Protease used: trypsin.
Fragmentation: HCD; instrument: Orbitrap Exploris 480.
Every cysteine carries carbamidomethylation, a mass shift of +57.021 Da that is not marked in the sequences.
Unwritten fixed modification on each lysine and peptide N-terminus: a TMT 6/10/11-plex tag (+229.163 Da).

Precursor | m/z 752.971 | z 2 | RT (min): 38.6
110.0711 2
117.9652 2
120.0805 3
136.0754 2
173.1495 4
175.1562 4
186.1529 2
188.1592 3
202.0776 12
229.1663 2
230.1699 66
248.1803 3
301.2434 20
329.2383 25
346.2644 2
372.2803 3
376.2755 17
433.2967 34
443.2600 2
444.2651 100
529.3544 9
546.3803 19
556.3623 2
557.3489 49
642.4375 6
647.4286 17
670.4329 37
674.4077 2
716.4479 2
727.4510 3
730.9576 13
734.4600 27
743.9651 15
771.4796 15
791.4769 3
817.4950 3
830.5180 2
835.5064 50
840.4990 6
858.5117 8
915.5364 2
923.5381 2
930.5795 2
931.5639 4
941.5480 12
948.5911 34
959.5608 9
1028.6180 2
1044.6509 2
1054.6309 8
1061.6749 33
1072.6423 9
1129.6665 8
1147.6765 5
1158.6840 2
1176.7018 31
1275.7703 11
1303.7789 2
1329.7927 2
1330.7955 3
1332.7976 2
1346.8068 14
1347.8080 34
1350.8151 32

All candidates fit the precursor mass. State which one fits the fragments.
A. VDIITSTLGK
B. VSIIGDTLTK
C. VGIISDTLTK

Answer: A

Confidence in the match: almost certain
Marked peaks: 230.17 = tag ion; 301.24 = a1; 329.24 = b1; 376.28 = y1; 433.30 = y2; 444.27 = b2; 529.35 = a3; 546.38 = y3; 557.35 = b3; 642.44 = a4; 647.43 = y4; 670.43 = b4; 716.45 = y5-H2O; 734.46 = y5; 743.97 = p-H2O 2+; 771.48 = b5; 817.50 = y6-H2O; 830.52 = a6; 835.51 = y6; 840.50 = b6-H2O; 858.51 = b6; 930.58 = y7-H2O; 931.56 = y7-NH3; 941.55 = b7-H2O; 948.59 = y7; 959.56 = b7; 1044.65 = y8-NH3; 1054.63 = b8-H2O; 1061.67 = y8; 1072.64 = b8; 1129.67 = b9; 1158.68 = y9-H2O; 1176.70 = y9